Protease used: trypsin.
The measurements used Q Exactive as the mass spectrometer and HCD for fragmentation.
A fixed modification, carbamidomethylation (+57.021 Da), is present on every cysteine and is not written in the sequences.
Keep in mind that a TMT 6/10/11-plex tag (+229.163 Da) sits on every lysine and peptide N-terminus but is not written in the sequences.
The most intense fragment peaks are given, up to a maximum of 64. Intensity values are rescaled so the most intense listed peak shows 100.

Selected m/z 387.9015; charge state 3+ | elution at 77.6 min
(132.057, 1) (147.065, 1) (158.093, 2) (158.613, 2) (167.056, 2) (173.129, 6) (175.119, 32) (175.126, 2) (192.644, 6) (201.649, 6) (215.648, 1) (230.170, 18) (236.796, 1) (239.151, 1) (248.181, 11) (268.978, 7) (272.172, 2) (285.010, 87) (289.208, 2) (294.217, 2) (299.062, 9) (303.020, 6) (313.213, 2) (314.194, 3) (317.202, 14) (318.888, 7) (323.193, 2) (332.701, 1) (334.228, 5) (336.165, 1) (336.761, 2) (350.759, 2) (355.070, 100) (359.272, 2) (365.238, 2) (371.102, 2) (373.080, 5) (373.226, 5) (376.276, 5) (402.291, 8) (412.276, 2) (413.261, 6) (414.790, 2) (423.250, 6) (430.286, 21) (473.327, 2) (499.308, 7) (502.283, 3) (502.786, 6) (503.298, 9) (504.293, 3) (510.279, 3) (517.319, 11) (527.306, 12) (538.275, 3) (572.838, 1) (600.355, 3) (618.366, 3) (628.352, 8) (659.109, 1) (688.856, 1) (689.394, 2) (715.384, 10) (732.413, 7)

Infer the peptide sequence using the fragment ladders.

The 3+ precursor ion, m/z 387.9015, has neutral mass 1160.683 Da.

The b ions, taken from the N-terminus, build up from a proton (1.007):
b1 317.202: +316.195 = S with the terminal +229.16
b2 430.286: +113.084 = L/I
b3 517.319: +87.033 = S
b4 618.366: +101.047 = T
b5 732.413: +114.047 = N
Last b ion to MH+ minus water: 411.27 = residues not identified by this step

Combined: SLSTN(411.27 Da). These steps give only the mass of each gap. Mass does not tell L from I, so L stands for either.

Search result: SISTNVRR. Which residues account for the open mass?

Gap 411.27 -> VRR (411.271)
Peptide mass: 1160.683 Da (calculated).

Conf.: very high, 99%
Ion assignments: 158.093 is y1-17, 175.119 is y1, 215.648 is y3(2+), 230.170 is intact tag, 289.208 is a1, 314.194 is y2-17, 317.202 is b1, 323.193 is y5(2+), 402.291 is a2, 412.276 is b2-18, 413.261 is y3-17, 423.250 is y7(2+), 430.286 is b2, 499.308 is b3-18, 517.319 is b3, 527.306 is y4-17, 600.355 is b4-18, 618.366 is b4, 628.352 is y5-17, 715.384 is b5-17, 732.413 is b5